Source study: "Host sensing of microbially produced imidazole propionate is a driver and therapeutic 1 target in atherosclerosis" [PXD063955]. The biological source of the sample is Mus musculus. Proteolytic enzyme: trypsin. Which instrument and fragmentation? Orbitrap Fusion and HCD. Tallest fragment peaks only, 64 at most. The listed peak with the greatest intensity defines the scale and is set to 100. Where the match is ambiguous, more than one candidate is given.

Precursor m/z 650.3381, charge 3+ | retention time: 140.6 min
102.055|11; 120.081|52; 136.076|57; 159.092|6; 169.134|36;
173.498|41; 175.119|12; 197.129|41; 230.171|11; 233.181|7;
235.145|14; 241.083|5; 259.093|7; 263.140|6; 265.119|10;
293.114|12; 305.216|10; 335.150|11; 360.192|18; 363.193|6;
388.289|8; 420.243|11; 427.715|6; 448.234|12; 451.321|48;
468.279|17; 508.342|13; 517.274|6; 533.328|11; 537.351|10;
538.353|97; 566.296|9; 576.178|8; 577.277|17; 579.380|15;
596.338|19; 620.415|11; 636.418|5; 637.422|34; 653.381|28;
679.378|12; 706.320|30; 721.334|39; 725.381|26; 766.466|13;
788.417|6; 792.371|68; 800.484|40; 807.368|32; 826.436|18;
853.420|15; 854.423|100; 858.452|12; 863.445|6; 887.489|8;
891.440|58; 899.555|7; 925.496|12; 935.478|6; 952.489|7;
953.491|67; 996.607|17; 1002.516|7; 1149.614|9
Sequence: [TMTpro]-DADDAVYELN[Deamidated]SK[TMTpro] - very high, 99%
Mods: a TMTpro tag on the N-terminus, deamidation on N10 and a TMTpro tag on K12
Formula: C72[13C]14H135N15[15N]4O31
Error: +0.1 ppm
Backbone bonds with an ion: 8 of 11
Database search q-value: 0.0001
Organism: Mus musculus
Neutral mass: 1947.992 Da
Order not fixed by the main ion series: A2-D4, Y7-E8
Interpreted peaks: y1 = 451.32 | y2 = 538.35 | y3 = 653.38 | y4 = 766.47 | b1 = 420.24 | b4 = 721.33 | b5 = 792.37 | b6 = 891.44 | a6 = 863.45 | immonium E = 102.06 | immonium Y = 136.08 | whole tag = 305.22